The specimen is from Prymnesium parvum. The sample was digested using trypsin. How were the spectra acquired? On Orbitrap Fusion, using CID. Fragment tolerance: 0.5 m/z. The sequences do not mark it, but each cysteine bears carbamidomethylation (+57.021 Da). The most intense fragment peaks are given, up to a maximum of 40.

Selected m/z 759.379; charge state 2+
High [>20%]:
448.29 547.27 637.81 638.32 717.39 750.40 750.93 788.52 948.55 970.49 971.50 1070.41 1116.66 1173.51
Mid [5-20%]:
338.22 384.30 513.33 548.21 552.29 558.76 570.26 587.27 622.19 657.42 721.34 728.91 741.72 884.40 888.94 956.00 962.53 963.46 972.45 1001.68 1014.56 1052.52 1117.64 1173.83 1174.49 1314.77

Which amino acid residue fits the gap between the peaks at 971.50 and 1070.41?
The match is valine (V): gap 98.91, residue mass 99.07.

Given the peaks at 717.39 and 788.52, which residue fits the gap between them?
The difference is 71.13, which corresponds to alanine (A), residue mass 71.04.

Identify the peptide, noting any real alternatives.
1. GWTGPACAGLVMLGK - very strong

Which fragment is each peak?
384.30 b4-18
448.29 y4
547.27 y5
552.29 b6-18
558.76 y11^2+
570.26 b6
587.27 y12^2+
637.81 y13^2+
717.39 y7
750.40 prec-18^2+
788.52 y8
948.55 y9
971.50 b10
972.45 b10 iso1
1052.52 b11-18
1070.41 b11
1116.66 y11
1117.64 y11 iso1
1173.51 y12
1314.77 b13

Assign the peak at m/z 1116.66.
The peak at m/z 1116.66 is the ion y11, which here means the last 11 residues (PACAGLVMLGK), charge 1+.

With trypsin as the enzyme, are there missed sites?
Missed sites: 0.

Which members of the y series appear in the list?
y4, y5, y7, y8, y9, y11, y12 and y13.

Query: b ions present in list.
b6, b10, b11 and b13.